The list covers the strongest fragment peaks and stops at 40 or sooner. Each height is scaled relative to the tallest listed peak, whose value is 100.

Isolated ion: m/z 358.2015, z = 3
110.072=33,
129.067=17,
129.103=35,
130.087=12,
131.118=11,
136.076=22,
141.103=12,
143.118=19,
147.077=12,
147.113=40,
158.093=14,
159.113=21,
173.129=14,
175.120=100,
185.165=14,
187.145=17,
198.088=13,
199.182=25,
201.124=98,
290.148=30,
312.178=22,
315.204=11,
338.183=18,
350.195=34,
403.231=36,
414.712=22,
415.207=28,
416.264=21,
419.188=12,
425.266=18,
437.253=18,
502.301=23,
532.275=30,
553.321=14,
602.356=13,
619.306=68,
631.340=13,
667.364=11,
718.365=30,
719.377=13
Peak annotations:
H immonium	110.072
Y immonium	136.076
y1-NH3	158.093
y1	175.120
a2	199.182
y2	338.183
y7-H2O++	414.712
y7-NH3++	415.207
y3	437.253
y5	631.340
y6	718.365
Proposed peptide: LLQSGHVYR
Assignment confidence: 99%
Other possibilities: nothing close
Modified residues: none | Calculated mass: 1071.5825 Da | Error: +0.1 ppm | Bond coverage: 5 of 8 | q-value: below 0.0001 | Stretches of unproven order: L1-Q3, G5-H6

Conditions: Peptides were generated by digestion with trypsin. Fragmented using HCD.